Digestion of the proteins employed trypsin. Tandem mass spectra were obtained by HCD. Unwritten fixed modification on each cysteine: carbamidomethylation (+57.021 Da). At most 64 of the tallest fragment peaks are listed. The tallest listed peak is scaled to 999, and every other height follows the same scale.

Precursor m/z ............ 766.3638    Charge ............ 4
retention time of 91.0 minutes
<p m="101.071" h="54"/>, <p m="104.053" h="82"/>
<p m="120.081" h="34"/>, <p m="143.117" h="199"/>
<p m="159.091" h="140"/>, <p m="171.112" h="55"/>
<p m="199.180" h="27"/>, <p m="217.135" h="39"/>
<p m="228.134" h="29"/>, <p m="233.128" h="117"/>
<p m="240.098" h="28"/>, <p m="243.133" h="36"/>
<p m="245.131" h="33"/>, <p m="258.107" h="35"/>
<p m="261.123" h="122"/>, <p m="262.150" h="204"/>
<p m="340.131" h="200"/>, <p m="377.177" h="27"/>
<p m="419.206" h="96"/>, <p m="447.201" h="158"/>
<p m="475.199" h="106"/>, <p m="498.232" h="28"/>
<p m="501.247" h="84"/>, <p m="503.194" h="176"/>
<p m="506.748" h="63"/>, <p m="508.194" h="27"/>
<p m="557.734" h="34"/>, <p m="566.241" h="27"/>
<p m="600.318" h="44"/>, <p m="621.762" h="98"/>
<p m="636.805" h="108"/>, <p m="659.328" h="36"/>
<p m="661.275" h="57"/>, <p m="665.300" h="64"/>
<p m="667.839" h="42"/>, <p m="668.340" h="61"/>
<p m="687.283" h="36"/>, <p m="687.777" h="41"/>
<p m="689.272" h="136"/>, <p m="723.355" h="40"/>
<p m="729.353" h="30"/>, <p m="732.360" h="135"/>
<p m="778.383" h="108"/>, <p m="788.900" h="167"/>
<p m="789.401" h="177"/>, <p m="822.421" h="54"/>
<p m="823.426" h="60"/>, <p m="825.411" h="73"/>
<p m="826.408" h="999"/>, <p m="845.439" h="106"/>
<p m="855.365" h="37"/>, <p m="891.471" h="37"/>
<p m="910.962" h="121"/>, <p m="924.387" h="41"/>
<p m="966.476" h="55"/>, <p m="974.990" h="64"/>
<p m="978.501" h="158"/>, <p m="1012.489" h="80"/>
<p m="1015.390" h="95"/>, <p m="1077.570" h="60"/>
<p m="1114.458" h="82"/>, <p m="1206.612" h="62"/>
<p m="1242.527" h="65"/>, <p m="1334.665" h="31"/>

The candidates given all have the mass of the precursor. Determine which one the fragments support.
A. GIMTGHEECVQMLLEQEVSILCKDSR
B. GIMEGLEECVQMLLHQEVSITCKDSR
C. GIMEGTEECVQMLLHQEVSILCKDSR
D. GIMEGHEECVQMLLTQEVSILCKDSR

Answer: A, GIMTGHEECVQMLLEQEVSILCKDSR. Number of matched b and y ions: 24 for A, 6 for B, 12 for C and 11 for D.

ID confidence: 0.99
Fragment assignments:
m/z 101.071: imm. Q
m/z 104.053: imm. M
m/z 143.117: a2
m/z 171.112: b2
m/z 262.150: y2
m/z 377.177: y3
m/z 508.194: b9^2
m/z 557.734: b10^2
m/z 621.762: b11^2
m/z 659.328: y11-NH3^2
m/z 665.300: y5
m/z 667.839: y11^2
m/z 668.340: y11^2 isotope
m/z 687.283: b12^2
m/z 723.355: y12-H2O^2
m/z 732.360: y12^2
m/z 778.383: y6
m/z 788.900: y13^2
m/z 789.401: y13^2 isotope
m/z 845.439: y14^2
m/z 855.365: b8
m/z 891.471: y7
m/z 910.962: y15^2
m/z 966.476: y16-NH3^2
m/z 974.990: y16^2
m/z 978.501: y8
m/z 1015.390: b9
m/z 1077.570: y9
m/z 1114.458: b10
m/z 1206.612: y10
m/z 1242.527: b11
m/z 1334.665: y11